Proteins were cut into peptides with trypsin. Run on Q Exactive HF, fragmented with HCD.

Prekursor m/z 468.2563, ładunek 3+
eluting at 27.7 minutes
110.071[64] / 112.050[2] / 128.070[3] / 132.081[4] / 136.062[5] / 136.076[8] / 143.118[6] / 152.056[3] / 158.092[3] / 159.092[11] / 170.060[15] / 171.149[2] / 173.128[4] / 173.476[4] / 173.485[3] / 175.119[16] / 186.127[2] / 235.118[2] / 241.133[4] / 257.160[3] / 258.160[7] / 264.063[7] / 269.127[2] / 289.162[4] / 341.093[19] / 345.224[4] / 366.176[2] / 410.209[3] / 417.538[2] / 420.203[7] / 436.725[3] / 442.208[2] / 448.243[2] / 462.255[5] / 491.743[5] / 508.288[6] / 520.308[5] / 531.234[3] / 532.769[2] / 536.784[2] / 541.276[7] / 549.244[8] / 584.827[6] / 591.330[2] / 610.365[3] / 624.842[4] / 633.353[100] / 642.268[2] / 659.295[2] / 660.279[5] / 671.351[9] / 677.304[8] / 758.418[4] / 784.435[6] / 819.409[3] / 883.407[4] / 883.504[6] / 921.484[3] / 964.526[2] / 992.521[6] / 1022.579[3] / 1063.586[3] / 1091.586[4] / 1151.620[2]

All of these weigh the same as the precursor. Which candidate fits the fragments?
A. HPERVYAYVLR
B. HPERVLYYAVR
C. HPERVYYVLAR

Candidate B.

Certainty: firm, 99%
Marked peaks: 110.071 [imm(H)] | 136.076 [imm(Y)] | 158.092 [y1-NH3] | 175.119 [y1] | 235.118 [b2] | 257.160 [y2-NH3] | 345.224 [y3] | 448.243 [b7 2+] | 462.255 [precursor-H2O 3+] | 508.288 [y4] | 520.308 [y8 2+] | 584.827 [y9 2+] | 624.842 [y10-NH3 2+] | 633.353 [y10 2+] | 671.351 [y5] | 758.418 [int. PERVLY] | 784.435 [y6] | 883.504 [y7] | 1022.579 [y8-NH3] | 1151.620 [y9-NH3]